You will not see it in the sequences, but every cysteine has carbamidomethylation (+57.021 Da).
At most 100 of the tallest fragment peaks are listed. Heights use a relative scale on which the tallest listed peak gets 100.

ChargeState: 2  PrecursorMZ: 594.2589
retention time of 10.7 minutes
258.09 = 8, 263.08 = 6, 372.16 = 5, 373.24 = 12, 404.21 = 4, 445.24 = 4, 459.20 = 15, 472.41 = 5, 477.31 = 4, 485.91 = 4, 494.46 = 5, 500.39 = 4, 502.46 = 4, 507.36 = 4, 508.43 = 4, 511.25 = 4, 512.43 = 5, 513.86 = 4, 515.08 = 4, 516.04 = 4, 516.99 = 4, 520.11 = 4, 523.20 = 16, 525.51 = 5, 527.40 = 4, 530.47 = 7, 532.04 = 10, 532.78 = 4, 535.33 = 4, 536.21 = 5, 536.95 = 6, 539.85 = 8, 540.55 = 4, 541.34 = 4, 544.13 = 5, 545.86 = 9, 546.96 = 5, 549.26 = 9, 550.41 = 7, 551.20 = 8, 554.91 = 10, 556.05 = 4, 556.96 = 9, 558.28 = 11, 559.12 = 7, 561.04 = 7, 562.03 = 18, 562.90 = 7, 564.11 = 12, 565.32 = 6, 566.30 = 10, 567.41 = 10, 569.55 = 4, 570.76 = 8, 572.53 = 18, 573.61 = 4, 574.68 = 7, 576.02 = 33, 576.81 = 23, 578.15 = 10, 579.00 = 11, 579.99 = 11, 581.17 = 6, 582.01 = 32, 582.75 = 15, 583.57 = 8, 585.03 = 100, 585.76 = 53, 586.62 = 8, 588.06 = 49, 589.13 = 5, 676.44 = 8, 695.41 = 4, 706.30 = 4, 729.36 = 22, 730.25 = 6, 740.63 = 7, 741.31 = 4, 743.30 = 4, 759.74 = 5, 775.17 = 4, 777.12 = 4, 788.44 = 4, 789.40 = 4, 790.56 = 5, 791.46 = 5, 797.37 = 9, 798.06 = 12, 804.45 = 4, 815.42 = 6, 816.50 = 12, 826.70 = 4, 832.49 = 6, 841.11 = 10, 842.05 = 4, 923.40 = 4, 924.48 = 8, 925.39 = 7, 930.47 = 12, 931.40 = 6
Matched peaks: 258.09 (b2), 372.16 (b3), 373.24 (y3), 459.20 (b4), 545.86 (y10^2), 558.28 (y5-17), 585.03 (parent-18^2), 729.36 (y7), 730.25 (y7 iso1), 797.37 (b8-18), 815.42 (b8), 816.50 (y8), 930.47 (y9), 931.40 (y9 iso1)
Best candidate: PCNSPGSDTPR 99%
Mods: only the fixed ones; Chemical formula: C46H74N16O19S; Precursor error: -0.4 ppm; Intensity explained: 25%; Bonds covered: 5 of 10; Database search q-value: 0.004; Measured neutral mass: 1186.503 Da; Order taken from the database: P5-D8, T9-R11

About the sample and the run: Sample details: run type: standard; material: synthetic tryptic peptide pool. Setup: Orbitrap Fusion ETD, CID. Fragment tolerance: 0.5 m/z. The sample consists of synthetic peptides.